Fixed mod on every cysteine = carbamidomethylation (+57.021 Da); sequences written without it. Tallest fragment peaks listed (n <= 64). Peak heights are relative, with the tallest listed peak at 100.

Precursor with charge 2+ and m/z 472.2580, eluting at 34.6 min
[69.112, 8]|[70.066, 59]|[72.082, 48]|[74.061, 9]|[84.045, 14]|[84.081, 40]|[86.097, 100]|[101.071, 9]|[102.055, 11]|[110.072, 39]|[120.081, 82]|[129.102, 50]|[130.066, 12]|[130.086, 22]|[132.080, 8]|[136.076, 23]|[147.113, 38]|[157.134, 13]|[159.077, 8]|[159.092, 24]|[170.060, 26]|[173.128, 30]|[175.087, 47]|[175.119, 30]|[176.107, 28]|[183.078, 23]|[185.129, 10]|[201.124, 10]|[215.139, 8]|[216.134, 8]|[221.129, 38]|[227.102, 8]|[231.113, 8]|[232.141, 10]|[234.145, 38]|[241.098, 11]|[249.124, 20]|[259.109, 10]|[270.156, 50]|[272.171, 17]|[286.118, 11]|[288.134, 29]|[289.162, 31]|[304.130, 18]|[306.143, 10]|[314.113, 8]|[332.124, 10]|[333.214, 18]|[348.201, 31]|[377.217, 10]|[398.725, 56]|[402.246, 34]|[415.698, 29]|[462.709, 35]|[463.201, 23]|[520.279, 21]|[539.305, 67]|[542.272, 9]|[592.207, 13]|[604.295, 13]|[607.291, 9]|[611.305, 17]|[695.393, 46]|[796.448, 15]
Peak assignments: 72.082 [imm(V)]; 74.061 [imm(T)]; 86.097 [imm(L/I)]; 110.072 [imm(H)]; 120.081 [imm(F)]; 159.077 [internal-TG]; 175.119 [y1+]; 221.129 [a2+]; 231.113 [b2-H2O+]; 232.141 [y2+]; 249.124 [b2+]; 270.156 [y5++]; 288.134 [b3-H2O+]; 289.162 [y3+]; 306.143 [b3+]; 348.201 [y7++]; 398.725 [y8++]; 402.246 [y4+]; 539.305 [y5+]; 542.272 [b5+]; 695.393 [y7+]; 796.448 [y8+]
Possible sequences:
* FTGVHIGGR - very high, 99%
Elemental formula: C42H66N14O11
Precursor error: -2.2 ppm
Intensity explained: 48%
Cleavages seen: 8 of 8
Precursor neutral mass: 942.501 Da
Order taken from the database: none

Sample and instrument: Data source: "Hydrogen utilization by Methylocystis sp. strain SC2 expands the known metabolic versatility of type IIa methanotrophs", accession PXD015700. The sample under study is from Methylocystis hydrogenophila. Experimental condition: strain: SC2; material: cells. Proteins were proteolysed with trypsin. For these measurements the instrument was Q Exactive.